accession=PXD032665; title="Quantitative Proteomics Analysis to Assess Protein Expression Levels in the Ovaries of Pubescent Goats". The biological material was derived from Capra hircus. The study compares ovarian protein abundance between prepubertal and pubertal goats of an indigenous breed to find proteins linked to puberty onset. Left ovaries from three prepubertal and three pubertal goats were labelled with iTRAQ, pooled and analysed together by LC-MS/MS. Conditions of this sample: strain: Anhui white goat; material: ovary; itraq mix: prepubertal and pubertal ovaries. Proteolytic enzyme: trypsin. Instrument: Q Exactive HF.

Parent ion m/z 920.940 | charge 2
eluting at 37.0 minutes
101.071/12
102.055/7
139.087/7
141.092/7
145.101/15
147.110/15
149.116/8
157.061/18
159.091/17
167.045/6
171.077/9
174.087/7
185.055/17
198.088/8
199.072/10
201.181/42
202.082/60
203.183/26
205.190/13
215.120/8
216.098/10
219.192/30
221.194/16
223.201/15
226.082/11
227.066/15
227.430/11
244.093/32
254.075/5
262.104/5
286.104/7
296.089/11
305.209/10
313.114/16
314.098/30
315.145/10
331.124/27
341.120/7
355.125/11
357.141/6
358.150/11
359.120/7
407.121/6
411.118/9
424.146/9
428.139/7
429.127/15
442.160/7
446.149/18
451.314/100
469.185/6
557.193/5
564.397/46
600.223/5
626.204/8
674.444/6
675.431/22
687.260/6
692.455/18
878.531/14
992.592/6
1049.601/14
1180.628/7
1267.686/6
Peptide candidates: {"SNEDQSMGNWQIK(itraq8)": 0.99}
Molecular formula: C70[13C]7H121N22[15N]O27S
Theoretical neutral mass: 1839.8728 Da
Share of listed intensity explained: 60%
Fragment assignments:
101.071/12 [Imm-Q]
102.055/7 [Imm-E]
139.087/7 [none]
141.092/7 [none]
145.101/15 [none]
147.110/15 [none]
149.116/8 [none]
157.061/18 [none]
159.091/17 [Imm-W]
167.045/6 [none]
171.077/9 [none]
174.087/7 [a2]
185.055/17 [b2-NH3]
198.088/8 [internal QS-H2O]
199.072/10 [none]
201.181/42 [none]
202.082/60 [b2]
203.183/26 [none]
205.190/13 [none]
215.120/8 [none]
216.098/10 [internal QS]
219.192/30 [none]
221.194/16 [none]
223.201/15 [none]
226.082/11 [internal NE-H2O]
227.066/15 [none]
227.430/11 [none]
244.093/32 [internal NE]
254.075/5 [none]
262.104/5 [none]
286.104/7 [none]
296.089/11 [none]
305.209/10 [cleaved tag]
313.114/16 [b3-H2O]
314.098/30 [b3-NH3]
315.145/10 [internal WQ]
331.124/27 [b3]
341.120/7 [none]
355.125/11 [none]
357.141/6 [none]
358.150/11 [internal GNW]
359.120/7 [internal NED]
407.121/6 [none]
411.118/9 [none]
424.146/9 [none]
428.139/7 [b4-H2O]
429.127/15 [b4-NH3]
442.160/7 [none]
446.149/18 [b4]
451.314/100 [y1]
469.185/6 [none]
557.193/5 [b5-NH3]
564.397/46 [y2]
600.223/5 [none]
626.204/8 [none]
674.444/6 [y3-H2O]
675.431/22 [y3-NH3]
687.260/6 [none]
692.455/18 [y3]
878.531/14 [y4]
992.592/6 [y5]
1049.601/14 [y6]
1180.628/7 [y7]
1267.686/6 [y8]